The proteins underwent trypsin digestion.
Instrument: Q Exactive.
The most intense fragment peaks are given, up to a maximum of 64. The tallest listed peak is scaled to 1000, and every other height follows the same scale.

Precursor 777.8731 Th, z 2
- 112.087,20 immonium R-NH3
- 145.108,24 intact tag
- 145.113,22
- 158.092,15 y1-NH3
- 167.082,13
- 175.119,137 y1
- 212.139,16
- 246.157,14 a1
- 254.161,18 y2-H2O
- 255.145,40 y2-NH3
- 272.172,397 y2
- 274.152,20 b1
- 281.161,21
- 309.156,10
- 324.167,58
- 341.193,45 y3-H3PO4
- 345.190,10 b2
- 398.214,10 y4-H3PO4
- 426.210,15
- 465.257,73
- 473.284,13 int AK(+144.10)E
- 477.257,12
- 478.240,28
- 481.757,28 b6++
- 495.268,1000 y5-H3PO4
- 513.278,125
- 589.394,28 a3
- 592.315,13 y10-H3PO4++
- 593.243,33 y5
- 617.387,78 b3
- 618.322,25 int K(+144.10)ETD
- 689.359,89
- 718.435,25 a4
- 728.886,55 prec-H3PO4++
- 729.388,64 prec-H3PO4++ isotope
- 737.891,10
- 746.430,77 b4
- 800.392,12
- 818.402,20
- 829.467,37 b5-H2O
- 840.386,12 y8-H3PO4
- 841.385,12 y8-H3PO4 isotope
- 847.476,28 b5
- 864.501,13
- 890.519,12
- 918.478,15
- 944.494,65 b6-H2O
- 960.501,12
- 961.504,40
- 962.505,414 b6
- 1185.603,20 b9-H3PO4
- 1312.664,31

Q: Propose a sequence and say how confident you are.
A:
1) (+144.10)-EAK(+144.10)ETDPGS(+79.97)PR, probability 0.99

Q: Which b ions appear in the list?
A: b1, b2, b3, b4, b5 and b6.